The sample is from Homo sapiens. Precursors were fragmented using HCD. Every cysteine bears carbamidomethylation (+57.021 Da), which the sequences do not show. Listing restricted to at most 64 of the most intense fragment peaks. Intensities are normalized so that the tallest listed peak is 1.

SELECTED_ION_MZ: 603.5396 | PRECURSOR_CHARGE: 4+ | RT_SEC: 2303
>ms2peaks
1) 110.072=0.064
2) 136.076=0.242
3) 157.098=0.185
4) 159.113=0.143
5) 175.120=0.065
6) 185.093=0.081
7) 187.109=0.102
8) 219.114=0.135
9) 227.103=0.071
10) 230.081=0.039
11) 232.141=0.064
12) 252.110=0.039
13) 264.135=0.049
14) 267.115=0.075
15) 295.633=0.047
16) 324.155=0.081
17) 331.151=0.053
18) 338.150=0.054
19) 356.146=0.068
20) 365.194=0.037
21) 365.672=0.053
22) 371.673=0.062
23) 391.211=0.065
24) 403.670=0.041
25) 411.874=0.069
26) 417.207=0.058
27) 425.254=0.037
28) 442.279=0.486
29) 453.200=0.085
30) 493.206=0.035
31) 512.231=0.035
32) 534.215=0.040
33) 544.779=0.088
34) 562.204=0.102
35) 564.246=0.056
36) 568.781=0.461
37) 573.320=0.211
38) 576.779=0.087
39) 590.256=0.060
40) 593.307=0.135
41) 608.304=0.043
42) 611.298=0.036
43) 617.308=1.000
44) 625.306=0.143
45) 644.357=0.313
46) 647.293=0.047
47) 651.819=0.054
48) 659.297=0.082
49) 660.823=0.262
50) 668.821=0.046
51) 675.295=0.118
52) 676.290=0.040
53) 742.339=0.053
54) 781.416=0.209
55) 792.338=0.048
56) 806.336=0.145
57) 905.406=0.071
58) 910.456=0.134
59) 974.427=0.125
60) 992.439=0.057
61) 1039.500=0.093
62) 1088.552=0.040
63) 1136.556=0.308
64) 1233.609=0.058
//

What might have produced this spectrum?
* YM[+15.9949]NHIMVSVSPPEEHAMPIGR (very likely)

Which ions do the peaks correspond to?
mz,ion
110.07,imm. H
136.08,imm. Y
157.10,int SP-CO
159.11,int VS-CO
175.12,y1
185.09,int SP
187.11,int VS
227.10,int PE
232.14,y2
252.11,int NH
324.16,int PPE
338.15,b5^2+
356.15,int PEE
365.19,int NHI
391.21,y7^2+
403.67,b6^2+
411.87,y11^3+
425.25,y4-NH3
442.28,y4
453.20,int PPEE
493.21,int PEEH
512.23,int M[+15.9949]NHI
534.22,a4
562.20,b4
564.25,int PEEHA
568.78,y10^2+
573.32,y5
590.26,int PPEEH
608.30,y11-H2O^2+
611.30,b5-CH4SO
617.31,y11^2+
644.36,y6
651.82,y12-H2O^2+
660.82,y12^2+
675.30,b5
742.34,b13-H2O^2+
781.42,y7
806.34,b6
905.41,b7
910.46,y8
974.43,b8-H2O
992.44,b8
1039.50,y9
1136.56,y10
1233.61,y11

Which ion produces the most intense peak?
At m/z 617.308: y11^2+, corresponding to the last 11 residues (PPEEHAMPIGR), charge 2+.

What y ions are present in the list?
y1, y2, y4, y5, y6, y7, y8, y9, y10, y11 and y12.

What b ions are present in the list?
b4, b5, b6, b7 and b8.

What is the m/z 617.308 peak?
m/z: 617.308 | Ion: y11^2+ | Description: the last 11 residues (PPEEHAMPIGR), charge 2+